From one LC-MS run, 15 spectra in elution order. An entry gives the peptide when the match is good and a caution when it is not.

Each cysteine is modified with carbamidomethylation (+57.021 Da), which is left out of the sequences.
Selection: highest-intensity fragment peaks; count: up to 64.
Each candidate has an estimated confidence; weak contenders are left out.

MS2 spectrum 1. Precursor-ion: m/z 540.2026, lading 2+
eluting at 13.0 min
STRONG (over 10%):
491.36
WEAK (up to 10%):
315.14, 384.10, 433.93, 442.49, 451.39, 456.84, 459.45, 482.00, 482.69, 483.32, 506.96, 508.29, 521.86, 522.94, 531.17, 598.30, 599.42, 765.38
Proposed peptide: no peptide assigned

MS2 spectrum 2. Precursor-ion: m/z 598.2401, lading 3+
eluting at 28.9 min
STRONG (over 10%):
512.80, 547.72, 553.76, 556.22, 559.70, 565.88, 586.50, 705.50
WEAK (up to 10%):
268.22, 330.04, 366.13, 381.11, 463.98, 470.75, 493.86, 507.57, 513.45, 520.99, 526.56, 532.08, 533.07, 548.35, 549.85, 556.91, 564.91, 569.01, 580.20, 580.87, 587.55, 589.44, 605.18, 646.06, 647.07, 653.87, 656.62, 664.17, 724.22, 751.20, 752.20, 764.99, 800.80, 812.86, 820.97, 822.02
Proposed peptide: ESS[Phospho]PSNSPS[Phospho]PQGFRR
Certainty: 70%
Close rivals: ES[Phospho]SPSNSPS[Phospho]PQGFRR 25%
These differ only in where the modification sits.
Interpreted peaks, taking the likeliest candidate: y9++ 556.22, y8++ 512.80, y9-NH3++ or y9-H2O++ 547.72, y12++ 705.50, b7-H2O 751.20, b11-H3PO4++ 580.87, y4++ 268.22, b7-H2O isotope 752.20

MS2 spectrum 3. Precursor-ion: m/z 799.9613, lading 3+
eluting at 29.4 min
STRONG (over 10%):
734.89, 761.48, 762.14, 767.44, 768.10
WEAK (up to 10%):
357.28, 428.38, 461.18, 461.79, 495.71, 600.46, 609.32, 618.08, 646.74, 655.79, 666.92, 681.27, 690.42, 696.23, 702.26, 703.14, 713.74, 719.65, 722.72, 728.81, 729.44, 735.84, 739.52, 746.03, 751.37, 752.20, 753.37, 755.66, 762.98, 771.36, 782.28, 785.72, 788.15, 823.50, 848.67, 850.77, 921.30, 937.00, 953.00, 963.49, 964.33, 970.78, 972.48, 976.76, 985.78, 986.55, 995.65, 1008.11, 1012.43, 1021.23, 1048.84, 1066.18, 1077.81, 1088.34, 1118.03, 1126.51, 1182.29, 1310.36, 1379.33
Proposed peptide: SGSEDEM[Oxidation]KDADES[Phospho]PGS[Phospho]GDAPLK
Certainty: 98%
Close rivals: nothing close
Interpreted peaks: b13-H3PO4++ 690.42, y13++ 702.26, b19-H3PO4++ 972.48, b21-H3PO4++ 1077.81, y9++ 461.18, b18++ 985.78, y9 921.30, b18-H3PO4++ 937.00, y10 1088.34, y4 428.38, b12++ 655.79, y3 357.28, b12-H2O++ 646.74, b21++ 1126.51

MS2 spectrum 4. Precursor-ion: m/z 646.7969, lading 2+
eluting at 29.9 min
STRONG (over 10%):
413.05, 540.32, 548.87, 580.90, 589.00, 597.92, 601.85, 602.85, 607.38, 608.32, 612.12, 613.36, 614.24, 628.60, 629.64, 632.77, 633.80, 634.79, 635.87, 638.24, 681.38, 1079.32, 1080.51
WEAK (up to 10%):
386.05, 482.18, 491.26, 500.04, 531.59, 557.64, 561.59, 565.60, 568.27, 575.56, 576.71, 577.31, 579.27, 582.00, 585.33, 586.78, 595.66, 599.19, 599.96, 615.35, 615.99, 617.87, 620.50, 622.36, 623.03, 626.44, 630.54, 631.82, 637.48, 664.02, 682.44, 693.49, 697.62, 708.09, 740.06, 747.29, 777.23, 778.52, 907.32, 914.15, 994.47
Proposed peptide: NVPNKQPESS[Phospho]L
Certainty: 70%
Close rivals: NVPNKQPES[Phospho]SL 25%
These differ only in where the modification sits.
Interpreted peaks, taking the likeliest candidate: y9++ 540.32, prec-H3PO4++ 597.92, y9 1079.32, y5 612.12, b6 681.38, prec-H2O++ 637.48, b6 isotope 682.44, b7 778.52, y6 740.06, y3 386.05, b8 907.32, b9 994.47

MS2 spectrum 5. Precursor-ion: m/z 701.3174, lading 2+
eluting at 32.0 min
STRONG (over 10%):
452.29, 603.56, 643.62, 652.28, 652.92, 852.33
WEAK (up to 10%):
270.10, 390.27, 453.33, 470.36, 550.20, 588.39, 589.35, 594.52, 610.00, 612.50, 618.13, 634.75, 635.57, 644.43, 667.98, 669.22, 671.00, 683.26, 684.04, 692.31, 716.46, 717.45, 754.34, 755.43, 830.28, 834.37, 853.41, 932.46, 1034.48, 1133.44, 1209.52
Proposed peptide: LRLS[Phospho]PS[Phospho]PTSQR
Certainty: 90%
Close rivals: LRLS[Phospho]PSPTS[Phospho]QR 5%
These differ only in where the modification sits.
Interpreted peaks, taking the likeliest candidate: prec-H3PO4++ 652.28, y7 852.33, b4-H3PO4 452.29, y5 588.39, y7 isotope 853.41, y7-H3PO4 754.34, b4 550.20, b6-H3PO4 716.46, prec-H2O++ 692.31, y3 390.27, b4-H3PO4 isotope 453.33, y5 isotope 589.35, y7-H3PO4 isotope 755.43, y9-H3PO4 1034.48

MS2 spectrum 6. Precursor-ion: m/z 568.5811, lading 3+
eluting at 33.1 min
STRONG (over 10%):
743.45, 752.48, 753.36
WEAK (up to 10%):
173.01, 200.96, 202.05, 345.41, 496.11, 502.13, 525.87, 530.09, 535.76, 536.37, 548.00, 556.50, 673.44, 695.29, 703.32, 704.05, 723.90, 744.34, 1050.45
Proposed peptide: TVGTNT[Phospho]PPS[Phospho]PGFGRR
Certainty: 85%
Close rivals: TVGT[Phospho]NTPPS[Phospho]PGFGRR 5%
These differ only in where the modification sits.
Interpreted peaks, taking the likeliest candidate: y13++ 752.48, y13-H2O++ 743.45, y9++ 525.87, y13-H3PO4++ 703.32, b11-H3PO4++ 536.37, a2 173.01, y11++ 673.44, b2 200.96, y9 1050.45

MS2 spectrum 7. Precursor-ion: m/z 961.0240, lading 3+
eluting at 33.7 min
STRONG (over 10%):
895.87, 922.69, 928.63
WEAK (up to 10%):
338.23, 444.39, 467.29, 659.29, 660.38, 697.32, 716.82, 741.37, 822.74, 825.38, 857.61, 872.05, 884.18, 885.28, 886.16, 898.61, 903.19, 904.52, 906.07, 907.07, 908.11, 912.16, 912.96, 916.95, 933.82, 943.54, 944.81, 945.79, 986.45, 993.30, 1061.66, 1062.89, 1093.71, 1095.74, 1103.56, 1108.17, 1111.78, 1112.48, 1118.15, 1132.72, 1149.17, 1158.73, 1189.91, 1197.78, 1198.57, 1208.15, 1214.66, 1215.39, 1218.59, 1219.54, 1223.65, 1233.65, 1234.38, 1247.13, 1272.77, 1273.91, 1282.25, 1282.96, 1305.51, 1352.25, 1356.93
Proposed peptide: GLM[Oxidation]AGGRPEGQY[Phospho]SEDEDT[Phospho]DTEEYR
Certainty: 45%
Close rivals: GLM[Oxidation]AGGRPEGQYS[Phospho]EDEDT[Phospho]DTEEYR 45%
These differ only in where the modification sits.
Interpreted peaks, taking the likeliest candidate: prec-H3PO4+++ 928.63, y22-H3PO4+++ 872.05, y17++ 1111.78, b7 659.29, y21-H3PO4++ 1233.65, y17-H3PO4++ 1062.89, y20++ 1247.13, b22-H3PO4++ 1223.65, b9 885.28, y2 338.23, b17++ 944.81, y19++ 1218.59, y7 993.30, y18++ 1189.91, y3 467.29, y5 697.32, b7 isotope 660.38, b9 isotope 886.16

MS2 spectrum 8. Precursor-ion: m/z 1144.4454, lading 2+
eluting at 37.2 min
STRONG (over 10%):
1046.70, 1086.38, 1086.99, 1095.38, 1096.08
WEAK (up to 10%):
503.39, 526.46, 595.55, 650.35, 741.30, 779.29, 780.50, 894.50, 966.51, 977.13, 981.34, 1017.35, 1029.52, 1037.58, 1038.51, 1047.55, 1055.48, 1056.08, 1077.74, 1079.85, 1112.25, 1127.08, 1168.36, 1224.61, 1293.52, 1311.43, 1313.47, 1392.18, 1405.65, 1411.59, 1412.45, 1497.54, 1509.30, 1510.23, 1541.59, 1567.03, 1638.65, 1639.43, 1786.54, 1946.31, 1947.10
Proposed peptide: SRVNS[Phospho]S[Phospho]GESGGESDEFLQSR
Certainty: 40%
Close rivals: S[Phospho]RVNSS[Phospho]GESGGESDEFLQSR 35%; S[Phospho]RVNS[Phospho]SGESGGESDEFLQSR 15%
These differ only in where the modification sits.
Interpreted peaks, taking the likeliest candidate: prec-H3PO4++ 1095.38, y6 779.29, b14 1509.30, y5 650.35, b8 977.13, y12 1311.43, b14-H3PO4 1411.59, b14 isotope 1510.23, b14-H3PO4 isotope 1412.45, y8 981.34

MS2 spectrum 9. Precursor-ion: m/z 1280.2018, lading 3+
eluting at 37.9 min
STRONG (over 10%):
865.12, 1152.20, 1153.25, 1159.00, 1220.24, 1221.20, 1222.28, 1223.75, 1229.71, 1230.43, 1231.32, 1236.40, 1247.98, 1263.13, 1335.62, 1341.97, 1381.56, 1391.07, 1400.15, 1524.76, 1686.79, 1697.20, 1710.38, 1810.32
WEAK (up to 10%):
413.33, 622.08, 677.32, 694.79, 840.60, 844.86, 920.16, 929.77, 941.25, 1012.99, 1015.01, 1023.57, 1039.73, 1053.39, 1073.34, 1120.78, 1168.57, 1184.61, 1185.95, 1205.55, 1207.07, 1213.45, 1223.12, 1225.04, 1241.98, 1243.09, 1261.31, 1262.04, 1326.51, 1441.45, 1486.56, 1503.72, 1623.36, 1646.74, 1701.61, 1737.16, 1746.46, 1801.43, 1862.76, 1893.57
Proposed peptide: [Gln->pyro-Glu]-QADVADQQTTELPAENGETENQS[Phospho]PASEEEKEAKSD
Certainty: 40%
Close rivals: [Gln->pyro-Glu]-QADVADQQTTELPAENGETENQSPAS[Phospho]EEEKEAKSD 35%; [Gln->pyro-Glu]-QADVADQQTTELPAENGETENQSPASEEEKEAKS[Phospho]D 15%
These differ only in where the modification sits.
Interpreted peaks, taking the likeliest candidate: y22++ 1230.43, prec-H3PO4+++ 1247.98, y15++ 865.12, y11 1222.28, y25-NH3++ or y25-H2O++ 1391.07, b32-H3PO4++ 1697.20, b31++ 1710.38, b33+++ 1207.07, b18++ 941.25, y24-NH3++ or y24-H2O++ 1326.51, b32-NH3++ or b32-H2O++ 1737.16, y11 isotope 1223.12, y13-H3PO4++ 694.79, b18-H2O 1862.76, y6 677.32, y13 1486.56, b10-H2O 1023.57, y11-NH3 1205.55

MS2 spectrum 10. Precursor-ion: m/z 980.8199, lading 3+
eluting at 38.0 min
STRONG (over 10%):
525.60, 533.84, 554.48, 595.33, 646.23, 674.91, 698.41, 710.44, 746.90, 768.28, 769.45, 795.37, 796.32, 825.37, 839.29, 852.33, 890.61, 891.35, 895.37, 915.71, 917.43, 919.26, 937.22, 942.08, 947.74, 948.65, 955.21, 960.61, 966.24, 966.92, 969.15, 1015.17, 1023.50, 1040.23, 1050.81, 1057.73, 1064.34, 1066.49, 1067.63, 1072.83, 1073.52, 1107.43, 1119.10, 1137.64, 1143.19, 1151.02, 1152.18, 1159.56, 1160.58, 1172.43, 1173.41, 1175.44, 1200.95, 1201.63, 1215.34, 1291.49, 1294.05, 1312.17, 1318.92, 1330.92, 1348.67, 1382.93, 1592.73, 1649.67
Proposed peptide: QQS[Phospho]EPASELGHSLNENVLKPAQEKVK
Certainty: 85%
Close rivals: nothing close
Interpreted peaks: b17-H2O++ 942.08, b10 1107.43, b15-H3PO4++ 795.37, b7-H3PO4 710.44, b16-H3PO4++ 852.33, b8 or y17-H2O++ 937.22, y16++ 917.43, b8-H3PO4 839.29, b8-H2O 919.26, y12 1382.93

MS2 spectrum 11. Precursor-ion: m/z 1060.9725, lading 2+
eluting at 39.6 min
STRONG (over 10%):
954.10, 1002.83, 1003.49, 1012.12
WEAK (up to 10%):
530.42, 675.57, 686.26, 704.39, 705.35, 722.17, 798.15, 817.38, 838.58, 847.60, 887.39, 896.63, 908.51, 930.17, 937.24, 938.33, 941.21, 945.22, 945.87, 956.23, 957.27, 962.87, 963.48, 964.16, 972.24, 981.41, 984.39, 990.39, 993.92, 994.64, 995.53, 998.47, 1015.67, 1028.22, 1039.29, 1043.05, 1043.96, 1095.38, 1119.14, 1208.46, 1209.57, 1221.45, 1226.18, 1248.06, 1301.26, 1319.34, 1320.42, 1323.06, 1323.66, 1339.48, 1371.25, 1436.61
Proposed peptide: ACPDLQLS[Phospho]ATS[Phospho]ISSGPTKK
Certainty: 40%
Close rivals: ACPDLQLSAT[Phospho]S[Phospho]ISSGPTKK 40%; ACPDLQLS[Phospho]AT[Phospho]SISSGPTKK 5%
These differ only in where the modification sits.
Interpreted peaks, taking the likeliest candidate: prec-H3PO4++ 1012.12, y7 704.39, b12-H3PO4 1319.34, y9 984.39, b7 798.15, a8 937.24, y7-H2O 686.26, y7 isotope 705.35, b9-H3PO4 938.33, b12-H3PO4 isotope 1320.42

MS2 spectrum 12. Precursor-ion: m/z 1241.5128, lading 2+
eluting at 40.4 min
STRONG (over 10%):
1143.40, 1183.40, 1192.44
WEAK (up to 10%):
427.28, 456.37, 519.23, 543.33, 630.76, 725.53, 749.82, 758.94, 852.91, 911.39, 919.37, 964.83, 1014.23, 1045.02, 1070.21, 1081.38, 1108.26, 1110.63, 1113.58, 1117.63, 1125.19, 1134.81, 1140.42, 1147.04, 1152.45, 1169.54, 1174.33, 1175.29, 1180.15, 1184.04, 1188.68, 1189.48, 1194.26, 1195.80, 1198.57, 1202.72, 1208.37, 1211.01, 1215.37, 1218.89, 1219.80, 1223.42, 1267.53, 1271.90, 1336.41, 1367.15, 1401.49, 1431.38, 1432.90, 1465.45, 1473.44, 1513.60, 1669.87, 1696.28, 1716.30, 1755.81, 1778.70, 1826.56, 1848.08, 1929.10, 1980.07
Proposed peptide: LRADSIS[Phospho]EEADS[Phospho]EPESSVLCK
Certainty: 85%
Close rivals: LRADS[Phospho]ISEEADS[Phospho]EPESSVLCK 10%
These differ only in where the modification sits.
Interpreted peaks, taking the likeliest candidate: prec-H3PO4++ 1192.44, b10 1152.45, y8 919.37, y13-NH3 1513.60, b11-H3PO4 1169.54, y10 1215.37, b13-H3PO4 1465.45, b11 1267.53, b12-H3PO4 1336.41, b16-H3PO4 1778.70

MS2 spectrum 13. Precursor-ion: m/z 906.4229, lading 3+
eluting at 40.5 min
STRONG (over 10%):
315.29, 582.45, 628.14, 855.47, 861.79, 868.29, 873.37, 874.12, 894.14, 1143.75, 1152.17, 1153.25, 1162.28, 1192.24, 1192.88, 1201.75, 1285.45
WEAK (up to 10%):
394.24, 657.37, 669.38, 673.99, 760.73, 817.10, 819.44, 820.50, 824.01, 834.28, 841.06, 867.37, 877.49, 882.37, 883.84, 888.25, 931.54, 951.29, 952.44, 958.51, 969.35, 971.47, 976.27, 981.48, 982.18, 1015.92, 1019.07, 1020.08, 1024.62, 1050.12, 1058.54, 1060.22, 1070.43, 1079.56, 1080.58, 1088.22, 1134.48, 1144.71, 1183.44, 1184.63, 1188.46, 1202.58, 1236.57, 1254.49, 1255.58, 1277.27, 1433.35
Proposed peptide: no reliable match

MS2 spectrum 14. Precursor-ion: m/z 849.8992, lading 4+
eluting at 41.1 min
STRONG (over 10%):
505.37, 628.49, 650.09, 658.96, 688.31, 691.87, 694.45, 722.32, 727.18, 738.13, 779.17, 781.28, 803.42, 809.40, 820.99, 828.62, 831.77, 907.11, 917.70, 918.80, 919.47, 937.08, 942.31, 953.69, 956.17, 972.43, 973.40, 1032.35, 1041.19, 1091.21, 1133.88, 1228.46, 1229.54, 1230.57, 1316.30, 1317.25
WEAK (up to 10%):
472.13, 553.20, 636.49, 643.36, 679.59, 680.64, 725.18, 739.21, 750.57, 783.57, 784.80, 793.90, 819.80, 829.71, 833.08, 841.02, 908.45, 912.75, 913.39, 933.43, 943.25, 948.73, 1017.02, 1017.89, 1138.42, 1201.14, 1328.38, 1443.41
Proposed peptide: EQAGQM[Oxidation]PETAAGEPTPEPPRTSS[Phospho]PTSLPPLAR
Certainty: 30%
Close rivals: EQAGQM[Oxidation]PETAAGEPTPEPPRTSSPTS[Phospho]LPPLAR 20%; EQAGQM[Oxidation]PETAAGEPTPEPPRTS[Phospho]SPTSLPPLAR 10%; EQAGQM[Oxidation]PETAAGEPTPEPPRTSSPT[Phospho]SLPPLAR 10%
These differ only in where the modification sits.
Interpreted peaks, taking the likeliest candidate: y19++ 1041.19, y19+++ 694.45, y17++ 942.31, y17+++ 628.49, b18++ 919.47, y5 553.20, b6-H2O 643.36

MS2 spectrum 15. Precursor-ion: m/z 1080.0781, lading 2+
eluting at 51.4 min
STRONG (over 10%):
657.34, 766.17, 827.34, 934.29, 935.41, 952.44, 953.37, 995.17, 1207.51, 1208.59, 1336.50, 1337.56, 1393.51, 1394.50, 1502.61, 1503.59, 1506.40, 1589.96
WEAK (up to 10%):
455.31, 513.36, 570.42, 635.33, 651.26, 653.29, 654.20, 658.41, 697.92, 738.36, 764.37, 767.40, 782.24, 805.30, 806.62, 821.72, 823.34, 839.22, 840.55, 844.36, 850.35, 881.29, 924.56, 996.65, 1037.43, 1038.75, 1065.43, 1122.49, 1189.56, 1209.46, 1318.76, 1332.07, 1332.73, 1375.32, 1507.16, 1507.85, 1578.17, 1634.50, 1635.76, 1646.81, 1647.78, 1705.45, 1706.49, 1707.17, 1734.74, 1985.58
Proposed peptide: unidentified

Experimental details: The biological material was derived from Mus musculus. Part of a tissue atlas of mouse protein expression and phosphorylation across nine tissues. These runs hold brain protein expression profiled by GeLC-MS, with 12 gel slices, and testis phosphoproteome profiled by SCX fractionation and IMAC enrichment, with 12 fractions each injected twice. Recorded for this sample: run type: fraction series; material: testis; extract: phosphopeptides, SCX-IMAC enrichment; fraction: 6. Enzyme used for proteolysis: trypsin. Data were collected with CID fragmentation on LTQ Orbitrap. Expect fragment mass errors of up to 0.5 m/z.